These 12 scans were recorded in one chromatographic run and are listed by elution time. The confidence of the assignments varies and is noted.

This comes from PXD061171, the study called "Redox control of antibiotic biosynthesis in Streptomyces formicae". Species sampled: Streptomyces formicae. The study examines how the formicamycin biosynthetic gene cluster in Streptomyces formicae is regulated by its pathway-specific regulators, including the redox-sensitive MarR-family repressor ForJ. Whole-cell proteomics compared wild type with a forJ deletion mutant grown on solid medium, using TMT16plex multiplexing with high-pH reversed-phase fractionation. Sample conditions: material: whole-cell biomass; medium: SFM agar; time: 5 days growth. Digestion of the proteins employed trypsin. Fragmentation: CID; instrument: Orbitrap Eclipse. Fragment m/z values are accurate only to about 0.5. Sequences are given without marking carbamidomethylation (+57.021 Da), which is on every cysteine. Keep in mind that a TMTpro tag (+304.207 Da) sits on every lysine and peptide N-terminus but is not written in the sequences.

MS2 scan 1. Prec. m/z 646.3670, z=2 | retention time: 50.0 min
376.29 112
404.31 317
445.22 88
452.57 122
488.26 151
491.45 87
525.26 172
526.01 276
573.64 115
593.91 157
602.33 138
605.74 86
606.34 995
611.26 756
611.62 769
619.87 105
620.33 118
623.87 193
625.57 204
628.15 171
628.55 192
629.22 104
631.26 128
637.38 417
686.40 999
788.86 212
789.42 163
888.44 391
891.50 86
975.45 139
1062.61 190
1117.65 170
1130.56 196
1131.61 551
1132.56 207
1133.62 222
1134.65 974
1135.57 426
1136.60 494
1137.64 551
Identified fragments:
- 445.22: y(5)
- 686.40: y(7) +QL
- 888.44: y(9) +SD
- 404.31: b(1) +V
- 491.45: b(2) +S
- 606.34: b(3) +D
- 975.45: b(7)
- 1117.65: b(9) +AA
- 376.29: a(1)
- 637.38: prec-H2O^2+
Potential peptides: {"VSDQLGAAAR": 0.99}

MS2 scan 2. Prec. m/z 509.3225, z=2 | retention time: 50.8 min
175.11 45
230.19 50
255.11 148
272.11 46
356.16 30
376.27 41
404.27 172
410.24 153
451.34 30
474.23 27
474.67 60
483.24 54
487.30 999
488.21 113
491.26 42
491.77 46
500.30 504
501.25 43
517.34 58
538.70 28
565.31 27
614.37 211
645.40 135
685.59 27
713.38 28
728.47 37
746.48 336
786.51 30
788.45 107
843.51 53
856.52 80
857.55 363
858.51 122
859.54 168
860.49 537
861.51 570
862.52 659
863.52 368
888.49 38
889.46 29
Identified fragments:
- 175.11: y(1) +R
- 272.11: y(2) +P
- 614.37: y(6)
- 404.27: b(1) +V
- 517.34: b(2) +I
- 645.40: b(4) +GA
- 746.48: b(5) +T
- 843.51: b(6) +P
- 255.11: y(2)-NH3
- 356.16: y(3)-NH3
- 483.24: y(5)-H2O
- 728.47: b(5)-H2O
- 376.27: a(1)
- 500.30: prec-H2O^2+
Potential peptides: {"VIGATPR": 0.99}

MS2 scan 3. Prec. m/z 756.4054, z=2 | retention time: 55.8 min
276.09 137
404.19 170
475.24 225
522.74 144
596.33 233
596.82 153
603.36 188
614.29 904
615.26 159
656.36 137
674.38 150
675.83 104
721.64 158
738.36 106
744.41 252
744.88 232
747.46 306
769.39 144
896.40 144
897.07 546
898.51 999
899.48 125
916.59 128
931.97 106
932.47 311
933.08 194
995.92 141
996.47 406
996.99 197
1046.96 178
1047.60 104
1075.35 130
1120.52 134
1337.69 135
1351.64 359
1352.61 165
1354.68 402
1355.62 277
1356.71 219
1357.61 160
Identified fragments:
- 614.29: y(6)
- 1120.52: y(10)
- 656.36: b(3) +SYT
- 769.39: b(4) +I
- 898.51: b(5) +E
- 1337.69: b(10)
- 596.33: y(6)-H2O
- 747.46: prec-H2O^2+
- 615.26: y(6) iso1
- 899.48: b(5) iso1
Potential peptides: {"SYTIEPGVGER": 0.99}

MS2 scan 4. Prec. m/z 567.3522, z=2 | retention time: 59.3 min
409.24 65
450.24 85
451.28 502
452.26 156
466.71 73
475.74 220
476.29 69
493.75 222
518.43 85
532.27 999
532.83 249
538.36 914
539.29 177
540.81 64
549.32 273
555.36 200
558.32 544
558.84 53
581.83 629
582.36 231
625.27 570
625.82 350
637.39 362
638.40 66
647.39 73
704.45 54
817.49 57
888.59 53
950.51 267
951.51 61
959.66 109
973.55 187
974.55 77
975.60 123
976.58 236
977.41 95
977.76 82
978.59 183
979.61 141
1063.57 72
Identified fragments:
- 647.39: b(4)
- 704.45: b(5) +G
- 817.49: b(6) +L
- 888.59: b(7) +A
- 959.66: b(8) +A
Potential peptides: {"SLAAGLAAR": 0.90}

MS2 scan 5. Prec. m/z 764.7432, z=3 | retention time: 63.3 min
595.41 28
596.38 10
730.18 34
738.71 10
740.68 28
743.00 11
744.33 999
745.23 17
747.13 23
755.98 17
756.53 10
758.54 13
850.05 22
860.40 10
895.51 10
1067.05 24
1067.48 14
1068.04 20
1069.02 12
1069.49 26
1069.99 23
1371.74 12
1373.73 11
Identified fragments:
- 595.41: y(3) +GSK
- 596.38: y(3) iso1
Potential peptides: {"ESGTNLASIGYHYGSK": 0.60}

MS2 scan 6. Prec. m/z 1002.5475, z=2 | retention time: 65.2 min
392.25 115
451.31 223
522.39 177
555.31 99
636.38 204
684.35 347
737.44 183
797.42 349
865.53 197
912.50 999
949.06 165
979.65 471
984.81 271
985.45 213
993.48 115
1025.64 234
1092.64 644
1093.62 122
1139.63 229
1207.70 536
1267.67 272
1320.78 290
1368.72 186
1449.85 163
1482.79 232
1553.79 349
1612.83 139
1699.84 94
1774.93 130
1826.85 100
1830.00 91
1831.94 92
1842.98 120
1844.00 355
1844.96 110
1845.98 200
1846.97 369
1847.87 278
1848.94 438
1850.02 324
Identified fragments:
- 451.31: y(1) +K
- 522.39: y(2) +A
- 636.38: y(3) +N
- 737.44: y(4) +T
- 865.53: y(5) +Q
- 979.65: y(6) +N
- 1092.64: y(7) +L
- 1207.70: y(8) +D
- 1320.78: y(9) +I
- 1449.85: y(10) +E
- 1612.83: y(11) +Y
- 392.25: b(1) +S
- 555.31: b(2) +Y
- 684.35: b(3) +E
- 797.42: b(4) +I
- 912.50: b(5) +D
- 1025.64: b(6) +L
- 1139.63: b(7) +N
- 1267.67: b(8) +Q
- 1368.72: b(9) +T
- 1482.79: b(10) +N
- 1553.79: b(11) +A
- 993.48: prec-H2O^2+
- 1093.62: y(7) iso1
Potential peptides: {"SYEIDLNQTNAK": 0.99}

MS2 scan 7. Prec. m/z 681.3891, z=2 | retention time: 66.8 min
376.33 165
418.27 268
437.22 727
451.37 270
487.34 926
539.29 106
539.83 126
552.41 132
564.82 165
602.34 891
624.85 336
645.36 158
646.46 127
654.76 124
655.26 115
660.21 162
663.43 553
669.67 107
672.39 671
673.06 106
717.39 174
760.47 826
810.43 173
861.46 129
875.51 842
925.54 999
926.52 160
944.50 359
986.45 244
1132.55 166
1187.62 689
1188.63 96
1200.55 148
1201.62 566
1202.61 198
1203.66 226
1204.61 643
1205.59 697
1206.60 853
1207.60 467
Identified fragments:
- 418.27: y(4)
- 717.39: y(7) +AEV
- 986.45: y(10) +VGL
- 376.33: b(1) +A
- 645.36: b(4) +VGL
- 944.50: b(7) +AEV
- 1187.62: b(10) +GEG
- 672.39: prec-H2O^2+
- 1188.63: b(10) iso1
Potential peptides: {"AVGLAEVGEGR": 0.99}

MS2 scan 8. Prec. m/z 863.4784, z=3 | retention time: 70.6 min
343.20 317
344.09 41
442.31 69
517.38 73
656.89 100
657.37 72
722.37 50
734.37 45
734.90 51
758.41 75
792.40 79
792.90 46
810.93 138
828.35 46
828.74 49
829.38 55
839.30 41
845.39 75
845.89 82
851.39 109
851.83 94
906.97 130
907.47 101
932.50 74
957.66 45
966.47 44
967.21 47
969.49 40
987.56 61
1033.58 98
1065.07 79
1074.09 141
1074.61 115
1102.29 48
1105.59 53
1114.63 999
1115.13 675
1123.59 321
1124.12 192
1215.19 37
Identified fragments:
- 343.20: y(3) +PAR
- 442.31: y(4) +V
- 657.37: y(6) +NT
- 758.41: y(7) +T
- 829.38: y(8) +A
- 987.56: y(10) +GT
- 932.50: b(7)
- 1033.58: b(8) +T
- 722.37: b(12)^2+
- 966.47: b(18)^2+
- 1074.09: b(20)^2+ +NT
- 1123.59: b(21)^2+ +V
- 969.49: y(10)-H2O
- 792.40: b(14)-H2O^2+
- 906.97: b(17)-H2O^2+
- 957.66: b(18)-H2O^2+
- 1065.07: b(20)-H2O^2+
- 1114.63: b(21)-H2O^2+
Potential peptides: {"TGPGTTITPTVLSAGTATNTVPAR": 0.90}

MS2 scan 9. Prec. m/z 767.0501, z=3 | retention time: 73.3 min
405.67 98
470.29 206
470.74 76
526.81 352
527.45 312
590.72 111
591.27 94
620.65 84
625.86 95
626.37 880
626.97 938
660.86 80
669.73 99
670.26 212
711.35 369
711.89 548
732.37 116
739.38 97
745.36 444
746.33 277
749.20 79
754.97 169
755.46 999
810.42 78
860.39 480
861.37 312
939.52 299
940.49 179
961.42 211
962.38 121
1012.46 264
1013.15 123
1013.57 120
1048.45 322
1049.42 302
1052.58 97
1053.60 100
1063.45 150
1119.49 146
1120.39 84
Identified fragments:
- 745.36: y(6)
- 860.39: y(7) +D
- 961.42: y(8) +T
- 1048.45: y(9) +S
- 1119.49: y(10) +A
- 739.38: b(4)
- 810.42: b(5) +A
- 939.52: b(6) +E
- 470.29: b(6)^2+
- 1052.58: b(7) +L
- 526.81: b(7)^2+
- 670.26: b(10)^2+ +QAS
- 1012.46: b(16)^2+
- 1063.45: b(17)^2+ +T
- 660.86: b(10)-H2O^2+
- 711.35: b(11)-H2O^2+
- 626.37: b(3) or b(9)^2+
- 746.33: y(6) iso1
- 861.37: y(7) iso1
- 940.49: b(6) iso1
- 962.38: y(8) iso1
- 1120.39: y(10) iso1
Potential peptides: {"TGYLAELQASTDPQDETR": 0.99}

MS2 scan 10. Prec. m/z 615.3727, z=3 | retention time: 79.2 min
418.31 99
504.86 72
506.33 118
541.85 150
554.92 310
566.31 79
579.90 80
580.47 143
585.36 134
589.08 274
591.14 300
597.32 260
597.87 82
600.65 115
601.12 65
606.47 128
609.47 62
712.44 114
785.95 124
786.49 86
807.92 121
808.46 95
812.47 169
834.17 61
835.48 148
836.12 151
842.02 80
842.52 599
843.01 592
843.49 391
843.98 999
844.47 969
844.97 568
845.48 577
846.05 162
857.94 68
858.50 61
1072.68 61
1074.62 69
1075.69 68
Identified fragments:
- 504.86: b(4)^2+
- 597.87: b(5)^2+ +W
- 712.44: b(7)^2+ +TQ
- 785.95: b(8)^2+ +F
- 835.48: b(9)^2+ +V
- 589.08: b(5)-H2O^2+
- 609.47: prec-H2O^3+
Potential peptides: {"GKLTWTQFVR": 0.90}

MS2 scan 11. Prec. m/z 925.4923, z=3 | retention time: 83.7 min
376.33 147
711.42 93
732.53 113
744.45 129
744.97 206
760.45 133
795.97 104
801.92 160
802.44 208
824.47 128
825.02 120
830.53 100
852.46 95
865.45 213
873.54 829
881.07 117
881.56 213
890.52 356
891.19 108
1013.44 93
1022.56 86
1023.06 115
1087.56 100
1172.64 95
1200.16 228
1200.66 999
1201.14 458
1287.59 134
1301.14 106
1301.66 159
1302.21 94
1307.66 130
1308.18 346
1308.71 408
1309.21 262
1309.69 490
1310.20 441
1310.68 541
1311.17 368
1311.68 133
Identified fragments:
- 890.52: y(7)
- 744.45: y(14)^2+
- 801.92: y(15)^2+ +D
- 1022.56: y(19)^2+
- 1087.56: y(20)^2+ +E
- 1200.16: y(22)^2+ +PE
- 376.33: b(1) +A
- 830.53: b(5)
- 1172.64: b(8) +NLD
- 1287.59: b(9) +D
- 1301.14: b(22)^2+
- 873.54: y(7)-NH3
Potential peptides: {"APEEVNLDDVAEAAGVSRPLVYR": 0.90}

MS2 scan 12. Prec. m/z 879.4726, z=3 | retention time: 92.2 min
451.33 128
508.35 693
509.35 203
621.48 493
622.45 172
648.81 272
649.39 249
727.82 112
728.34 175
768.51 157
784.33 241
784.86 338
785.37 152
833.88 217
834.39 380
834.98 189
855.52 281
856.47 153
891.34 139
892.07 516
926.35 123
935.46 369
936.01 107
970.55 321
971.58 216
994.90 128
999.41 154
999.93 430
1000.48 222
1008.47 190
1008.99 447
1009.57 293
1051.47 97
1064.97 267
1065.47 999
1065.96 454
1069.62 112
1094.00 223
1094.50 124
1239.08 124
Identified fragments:
- 451.33: y(1) +K
- 508.35: y(2) +G
- 621.48: y(3) +L
- 768.51: y(4) +F
- 855.52: y(5) +S
- 970.55: y(6) +D
- 1069.62: y(7) +V
- 648.81: b(8)^2+
- 727.82: b(10)^2+ +SA
- 784.86: b(11)^2+ +L
- 834.39: b(12)^2+ +V
- 891.34: b(13)^2+ +D
- 935.46: b(14)^2+ +S
- 1008.99: b(15)^2+ +F
- 1065.47: b(16)^2+ +L
- 1094.00: b(17)^2+ +G
- 509.35: y(2) iso1
- 622.45: y(3) iso1
- 856.47: y(5) iso1
- 971.58: y(6) iso1
Potential peptides: {"RELGEEYDSALVDSFLGK": 0.99}